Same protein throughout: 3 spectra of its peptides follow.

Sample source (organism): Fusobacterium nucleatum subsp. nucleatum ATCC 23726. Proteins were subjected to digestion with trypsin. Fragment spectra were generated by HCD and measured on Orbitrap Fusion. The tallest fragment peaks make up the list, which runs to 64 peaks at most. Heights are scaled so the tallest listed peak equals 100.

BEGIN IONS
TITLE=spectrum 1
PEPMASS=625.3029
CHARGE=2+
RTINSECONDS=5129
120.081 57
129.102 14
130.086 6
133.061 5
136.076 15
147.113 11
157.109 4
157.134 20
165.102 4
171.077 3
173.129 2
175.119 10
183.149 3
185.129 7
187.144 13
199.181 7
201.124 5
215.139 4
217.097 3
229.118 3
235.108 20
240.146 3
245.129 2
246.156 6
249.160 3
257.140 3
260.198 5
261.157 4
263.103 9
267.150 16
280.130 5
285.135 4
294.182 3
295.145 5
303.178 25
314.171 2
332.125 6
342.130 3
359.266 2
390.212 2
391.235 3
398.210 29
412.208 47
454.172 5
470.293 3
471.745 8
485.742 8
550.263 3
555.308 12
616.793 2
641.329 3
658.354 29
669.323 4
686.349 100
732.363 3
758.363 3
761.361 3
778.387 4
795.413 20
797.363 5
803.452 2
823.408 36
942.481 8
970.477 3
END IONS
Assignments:
y1 133.061
y2 280.130
b5 555.308
b6 686.349
b7 823.408
b7++ 412.208
b8 970.477
b8++ 485.742
y2-NH3 263.103
b6-NH3 669.323
a6 658.354
a7 795.413
a8 942.481
prec-NH3++ 616.793
int HF-CO 257.140
int FF-CO 267.150
int HF 285.135
int FF 295.145
immonium F 120.081
Rank 1: RPMIGMHFFN
Probability correct: 0.98
Also possible: -

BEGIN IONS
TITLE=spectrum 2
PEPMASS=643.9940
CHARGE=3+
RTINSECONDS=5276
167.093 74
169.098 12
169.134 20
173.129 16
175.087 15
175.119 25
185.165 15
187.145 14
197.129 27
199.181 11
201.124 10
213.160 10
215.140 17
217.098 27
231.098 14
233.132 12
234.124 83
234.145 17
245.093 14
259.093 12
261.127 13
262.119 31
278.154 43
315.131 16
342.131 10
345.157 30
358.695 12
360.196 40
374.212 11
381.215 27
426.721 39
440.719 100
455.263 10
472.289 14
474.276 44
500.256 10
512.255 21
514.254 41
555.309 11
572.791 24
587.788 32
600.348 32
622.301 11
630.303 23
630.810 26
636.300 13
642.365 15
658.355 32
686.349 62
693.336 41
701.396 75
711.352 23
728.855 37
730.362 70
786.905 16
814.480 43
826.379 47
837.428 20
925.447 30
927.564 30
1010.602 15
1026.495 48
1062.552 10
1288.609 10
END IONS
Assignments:
y2 278.154
y4 474.276
y6 642.365
b5 555.309
b6 686.349
b7++ 440.719
b8++ 514.254
b9++ 587.788
b10 1288.609
b11++ 693.336
b12++ 728.855
y2-NH3 261.127
y3-NH3 360.196
b10-NH3++ 636.300
a6 658.355
Rank 1: RPMIGMH[+57.0215]FFNPAPVMK
Probability correct: 0.90
Also possible: -

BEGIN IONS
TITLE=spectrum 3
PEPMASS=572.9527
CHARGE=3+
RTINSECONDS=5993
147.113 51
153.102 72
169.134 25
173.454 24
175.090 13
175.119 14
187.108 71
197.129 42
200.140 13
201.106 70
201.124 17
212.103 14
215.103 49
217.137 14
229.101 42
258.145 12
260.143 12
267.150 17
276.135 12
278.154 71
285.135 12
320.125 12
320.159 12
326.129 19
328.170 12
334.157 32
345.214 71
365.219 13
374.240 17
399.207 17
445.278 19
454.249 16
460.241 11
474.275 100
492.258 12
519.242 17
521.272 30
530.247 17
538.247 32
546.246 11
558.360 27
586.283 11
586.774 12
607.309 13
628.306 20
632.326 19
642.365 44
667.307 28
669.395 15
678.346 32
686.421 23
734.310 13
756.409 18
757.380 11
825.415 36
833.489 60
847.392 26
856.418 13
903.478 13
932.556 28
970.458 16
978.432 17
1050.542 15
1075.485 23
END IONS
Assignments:
y1 147.113
y2 278.154
y4 474.275
y6 642.365
y7 756.409
y8 903.478
y9 1050.542
b2 229.101
b4 399.207
b5 530.247
b6 667.307
b6++ 334.157
b9 1075.485
b9++ 538.247
b10++ 586.774
y2-H2O 260.143
a2 201.106
int GMH 326.129
int PVM 328.170
int PAPV 365.219
int HFFN 546.246
Rank 1: PMIGMHFFNPAPVMK
Probability correct: 0.99
Also possible: -

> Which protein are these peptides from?
3-hydroxyacyl-CoA dehydrogenase, NAD binding domain protein (hbd, D5RAC0).

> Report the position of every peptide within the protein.
RPMIGMHFFN (129-138), RPMIGMHFFNPAPVMK (129-144), PMIGMHFFNPAPVMK (130-144).

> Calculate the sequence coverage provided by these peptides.
16 of 279 amino acid residues (6%).